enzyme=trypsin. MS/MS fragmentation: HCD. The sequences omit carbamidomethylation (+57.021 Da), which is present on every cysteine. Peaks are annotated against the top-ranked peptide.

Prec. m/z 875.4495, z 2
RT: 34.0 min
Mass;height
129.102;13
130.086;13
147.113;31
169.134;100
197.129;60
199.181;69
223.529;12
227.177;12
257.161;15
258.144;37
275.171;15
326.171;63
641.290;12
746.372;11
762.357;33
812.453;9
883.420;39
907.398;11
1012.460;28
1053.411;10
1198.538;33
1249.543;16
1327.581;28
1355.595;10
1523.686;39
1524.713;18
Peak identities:
y1	147.113
y2	275.171
y6	746.372
y7	883.420
y8	1012.460
y9	1198.538
y10	1327.581
y12	1523.686
y12^2	762.357
b2	227.177
y1-18	129.102
y1-17	130.086
y2-18	257.161
y2-17	258.144
a2	199.181
int(PV-28)	169.134
int(PV)	197.129
int(PVE)	326.171
int(PVEWE)	641.290
Candidates:
1. LIPVEWEHES(fo)QVQK, 85%
PTMs: formylation on S10
From protein: GTP pyrophosphokinase (relA, O54408)
Taxon: Bacillus subtilis